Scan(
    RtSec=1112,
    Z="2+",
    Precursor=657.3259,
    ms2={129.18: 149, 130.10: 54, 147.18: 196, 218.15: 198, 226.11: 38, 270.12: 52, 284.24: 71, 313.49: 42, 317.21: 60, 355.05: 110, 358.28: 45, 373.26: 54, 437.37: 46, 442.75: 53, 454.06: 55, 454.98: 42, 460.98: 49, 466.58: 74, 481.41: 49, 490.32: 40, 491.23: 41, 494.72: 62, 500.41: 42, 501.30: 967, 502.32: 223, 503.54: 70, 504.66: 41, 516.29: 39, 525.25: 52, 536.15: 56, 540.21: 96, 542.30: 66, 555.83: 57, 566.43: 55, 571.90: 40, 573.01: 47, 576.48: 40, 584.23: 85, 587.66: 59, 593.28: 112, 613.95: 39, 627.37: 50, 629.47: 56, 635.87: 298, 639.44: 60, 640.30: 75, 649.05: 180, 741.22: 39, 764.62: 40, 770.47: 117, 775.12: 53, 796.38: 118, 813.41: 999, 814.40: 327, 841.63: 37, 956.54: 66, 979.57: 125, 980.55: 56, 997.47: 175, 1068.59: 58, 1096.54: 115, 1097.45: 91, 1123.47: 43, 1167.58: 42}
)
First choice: [+43.0058]-SARPEGGDPSVAK
Est. probability: 55%
Also possible: another sequence or form (confidence 45%)
Measured neutral mass: 1312.637 Da
Fragment matches:
147.18,y1+ +K
218.15,y2+ +A
317.21,y3+ +V
501.30,y5+ +PS
956.54,y10+
358.28,b3+ +[+43.0058]-SAR
584.23,b5+ +PE
813.41,b8+ +GGD
997.47,b10+ +PS
1096.54,b11+ +V
1167.58,b12+ +A
129.18,y1-H2O+
437.37,b4-H2O+
566.43,b5-H2O+
796.38,b8-NH3+
979.57,b10-H2O+
1068.59,a11+
502.32,y5+ M+1
814.40,b8+ M+1
1097.45,b11+ M+1

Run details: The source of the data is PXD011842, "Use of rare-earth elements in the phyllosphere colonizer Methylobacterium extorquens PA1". Species of origin: Methylorubrum extorquens PA1. Sample conditions: strain: PA1; material: bacterial cells. Enzyme used for proteolysis: trypsin. The spectra come from Orbitrap Fusion, and fragmentation was by HCD. MS2 resolution: low (0.5 m/z tolerance).